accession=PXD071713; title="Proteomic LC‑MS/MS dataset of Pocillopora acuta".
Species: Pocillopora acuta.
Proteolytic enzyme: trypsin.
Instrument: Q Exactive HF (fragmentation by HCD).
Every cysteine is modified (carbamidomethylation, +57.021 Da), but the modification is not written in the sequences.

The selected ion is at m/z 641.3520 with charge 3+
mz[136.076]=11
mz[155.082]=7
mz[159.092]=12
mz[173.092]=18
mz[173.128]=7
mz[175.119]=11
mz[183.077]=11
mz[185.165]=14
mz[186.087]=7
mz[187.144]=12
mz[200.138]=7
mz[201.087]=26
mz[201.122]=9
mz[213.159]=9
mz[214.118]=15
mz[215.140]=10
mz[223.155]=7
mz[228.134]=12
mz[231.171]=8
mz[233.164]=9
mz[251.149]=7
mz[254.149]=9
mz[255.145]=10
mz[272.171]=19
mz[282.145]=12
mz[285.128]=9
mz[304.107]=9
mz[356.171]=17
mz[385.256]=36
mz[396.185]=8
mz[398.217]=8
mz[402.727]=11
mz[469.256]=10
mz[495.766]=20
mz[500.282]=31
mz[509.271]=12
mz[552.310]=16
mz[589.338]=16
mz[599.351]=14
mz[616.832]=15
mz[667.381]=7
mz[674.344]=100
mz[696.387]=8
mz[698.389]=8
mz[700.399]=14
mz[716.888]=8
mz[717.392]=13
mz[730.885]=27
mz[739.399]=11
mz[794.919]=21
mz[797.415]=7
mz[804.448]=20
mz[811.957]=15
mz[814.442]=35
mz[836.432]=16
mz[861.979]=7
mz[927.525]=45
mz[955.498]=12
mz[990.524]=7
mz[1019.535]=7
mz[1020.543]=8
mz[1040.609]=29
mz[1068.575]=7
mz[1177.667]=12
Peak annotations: 173.092 (a2), 173.128 (TV-CO internal), 175.119 (y1), 183.077 (b2-H2O), 200.138 (NL-CO internal), 201.087 (b2), 201.122 (TV internal), 214.118 (VN internal), 223.155 (HI-CO internal), 228.134 (NL internal), 251.149 (HI internal), 255.145 (y2-NH3), 272.171 (y2), 282.145 (b3-H2O), 356.171 (AFH internal), 385.256 (y3), 396.185 (b4-H2O), 398.217 (FHI internal), 469.256 (LAFH internal), 500.282 (y4), 509.271 (b5-H2O), 589.338 (y10^2+), 599.351 (y5), 698.389 (y12^2+), 700.399 (y6), 797.415 (y7-NH3), 811.957 (y14^2+), 814.442 (y7), 927.525 (y8), 1040.609 (y9), 1177.667 (y10)
Peptide call: EAVNLAFHILNTVDIPR [secure]
Mods: none
Elemental formula: C87H140N24O25
Monoisotopic mass: 1921.0421 Da
Matched intensity: 51%
Bond coverage: 13 of 16
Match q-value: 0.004
Measured neutral mass: 1921.034 Da
Termini: one end was not made by the enzyme
Order not fixed by the main ion series: E1-A2, N4-L5, A6-F7